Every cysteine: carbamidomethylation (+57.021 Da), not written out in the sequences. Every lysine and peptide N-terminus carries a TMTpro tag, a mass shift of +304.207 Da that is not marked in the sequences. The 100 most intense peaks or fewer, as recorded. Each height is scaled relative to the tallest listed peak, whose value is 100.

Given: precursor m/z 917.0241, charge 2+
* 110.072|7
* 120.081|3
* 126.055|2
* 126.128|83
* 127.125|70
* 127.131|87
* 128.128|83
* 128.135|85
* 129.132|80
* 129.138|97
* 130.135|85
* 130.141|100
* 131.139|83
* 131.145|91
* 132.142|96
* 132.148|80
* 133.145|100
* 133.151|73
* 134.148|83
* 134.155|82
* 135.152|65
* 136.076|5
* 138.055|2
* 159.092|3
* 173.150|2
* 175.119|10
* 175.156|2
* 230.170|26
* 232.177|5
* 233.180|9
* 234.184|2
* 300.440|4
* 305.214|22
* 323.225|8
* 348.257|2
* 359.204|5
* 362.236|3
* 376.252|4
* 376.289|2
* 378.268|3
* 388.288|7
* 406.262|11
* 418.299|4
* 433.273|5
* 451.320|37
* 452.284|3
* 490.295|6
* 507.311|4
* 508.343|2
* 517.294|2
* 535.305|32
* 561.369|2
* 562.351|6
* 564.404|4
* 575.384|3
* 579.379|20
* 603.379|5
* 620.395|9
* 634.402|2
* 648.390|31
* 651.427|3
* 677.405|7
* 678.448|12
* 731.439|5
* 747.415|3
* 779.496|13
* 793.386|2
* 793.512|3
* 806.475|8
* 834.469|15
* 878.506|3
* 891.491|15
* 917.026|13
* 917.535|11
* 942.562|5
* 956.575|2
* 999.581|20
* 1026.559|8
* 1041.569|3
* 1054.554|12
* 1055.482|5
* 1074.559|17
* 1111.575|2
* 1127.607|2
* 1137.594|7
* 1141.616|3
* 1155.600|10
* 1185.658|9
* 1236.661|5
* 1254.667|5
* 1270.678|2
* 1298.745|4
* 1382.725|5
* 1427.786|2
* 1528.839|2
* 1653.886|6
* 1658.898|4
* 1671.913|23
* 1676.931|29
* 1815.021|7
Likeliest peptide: TELWGYTVQK
How sure: firm
Lower-ranked matches: none found
Modified residues: only the fixed ones
Molecular formula: C73[13C]14H135N15[15N]4O23
Calculated mass: 1832.0329 Da
Precursor mass error: +0.4 ppm
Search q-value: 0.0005
Species: Homo sapiens
Cleavage: one end was not made by the enzyme
Stretches of unproven order: none
Peak identities:
m/z 451.320: y1
m/z 579.379: y2
m/z 678.448: y3
m/z 779.496: y4
m/z 942.562: y5
m/z 999.581: y6
m/z 1185.658: y7
m/z 1298.745: y8
m/z 1427.786: y9
m/z 406.262: b1
m/z 535.305: b2
m/z 648.390: b3
m/z 834.469: b4
m/z 891.491: b5
m/z 1054.554: b6
m/z 1155.600: b7
m/z 1254.667: b8
m/z 1382.725: b9
m/z 561.369: y2-H2O
m/z 562.351: y2-NH3
m/z 517.294: b2-H2O
m/z 1137.594: b7-H2O
m/z 1236.661: b8-H2O
m/z 378.268: a1
m/z 507.311: a2
m/z 620.395: a3
m/z 806.475: a4
m/z 1026.559: a6
m/z 1127.607: a7
m/z 917.026: parent^2
m/z 136.076: imm(Y)
m/z 159.092: imm(W)
m/z 305.214: intact tag
m/z 126.128: reporter ion
m/z 127.125: reporter ion
m/z 127.131: reporter ion
m/z 128.128: reporter ion
m/z 128.135: reporter ion
m/z 129.132: reporter ion
m/z 129.138: reporter ion
m/z 130.135: reporter ion
m/z 130.141: reporter ion
m/z 131.139: reporter ion
m/z 131.145: reporter ion
m/z 132.142: reporter ion
m/z 132.148: reporter ion
m/z 133.145: reporter ion
m/z 133.151: reporter ion
m/z 134.148: reporter ion
m/z 134.155: reporter ion
m/z 135.152: reporter ion
m/z 917.535: parent^2 iso1

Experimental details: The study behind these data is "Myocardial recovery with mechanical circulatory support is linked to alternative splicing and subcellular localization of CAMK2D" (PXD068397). The sample was prepared from Homo sapiens. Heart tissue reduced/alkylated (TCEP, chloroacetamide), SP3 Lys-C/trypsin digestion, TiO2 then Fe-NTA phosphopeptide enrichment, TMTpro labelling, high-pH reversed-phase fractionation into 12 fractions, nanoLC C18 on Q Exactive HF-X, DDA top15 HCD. Proteins were digested with trypsin. Instrument of acquisition: Q Exactive HF-X. Processing: isotope clusters collapsed and converted to charge 1; other peaks left as measured.